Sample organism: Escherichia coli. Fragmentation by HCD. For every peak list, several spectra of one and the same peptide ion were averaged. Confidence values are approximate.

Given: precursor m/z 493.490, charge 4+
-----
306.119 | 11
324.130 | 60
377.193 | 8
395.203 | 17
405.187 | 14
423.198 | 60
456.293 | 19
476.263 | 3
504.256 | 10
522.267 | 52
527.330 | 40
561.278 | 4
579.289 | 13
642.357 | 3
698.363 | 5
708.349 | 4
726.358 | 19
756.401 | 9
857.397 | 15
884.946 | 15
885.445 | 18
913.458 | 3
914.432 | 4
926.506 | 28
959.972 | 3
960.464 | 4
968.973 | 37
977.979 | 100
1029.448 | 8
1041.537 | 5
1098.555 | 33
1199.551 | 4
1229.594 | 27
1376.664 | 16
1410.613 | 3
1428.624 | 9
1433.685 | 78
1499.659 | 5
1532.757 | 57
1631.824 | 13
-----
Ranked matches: {"EGHVVGFM[Oxidation]GDGINDAPALR": 0.99}
Modified residues: oxidation on M8
Chemical formula: C84H131N25O28S
Matched intensity: 49%
From protein: Magnesium-transporting ATPase, P-type 1 (mgtA, P0ABB8)
Residues: 632-650
Order taken from the database: E1-H3, G11-I12, P16-R19
Ion assignments:
-----
306.119 | 11 (b3-H2O)
324.130 | 60 (b3)
377.193 | 8 (unassigned)
395.203 | 17 (a4)
405.187 | 14 (b4-H2O)
423.198 | 60 (b4)
456.293 | 19 (y4)
476.263 | 3 (unassigned)
504.256 | 10 (b5-H2O)
522.267 | 52 (b5)
527.330 | 40 (y5)
561.278 | 4 (b6-H2O)
579.289 | 13 (b6)
642.357 | 3 (y6)
698.363 | 5 (a7)
708.349 | 4 (b7-H2O)
726.358 | 19 (b7)
756.401 | 9 (y7)
857.397 | 15 (unassigned)
884.946 | 15 (unassigned)
885.445 | 18 (unassigned)
913.458 | 3 (unassigned)
914.432 | 4 (unassigned)
926.506 | 28 (y9)
959.972 | 3 (unassigned)
960.464 | 4 (unassigned)
968.973 | 37 (unassigned)
977.979 | 100 (unassigned)
1029.448 | 8 (unassigned)
1041.537 | 5 (y10)
1098.555 | 33 (y11)
1199.551 | 4 (unassigned)
1229.594 | 27 (unassigned)
1376.664 | 16 (unassigned)
1410.613 | 3 (unassigned)
1428.624 | 9 (unassigned)
1433.685 | 78 (unassigned)
1499.659 | 5 (unassigned)
1532.757 | 57 (unassigned)
1631.824 | 13 (unassigned)
-----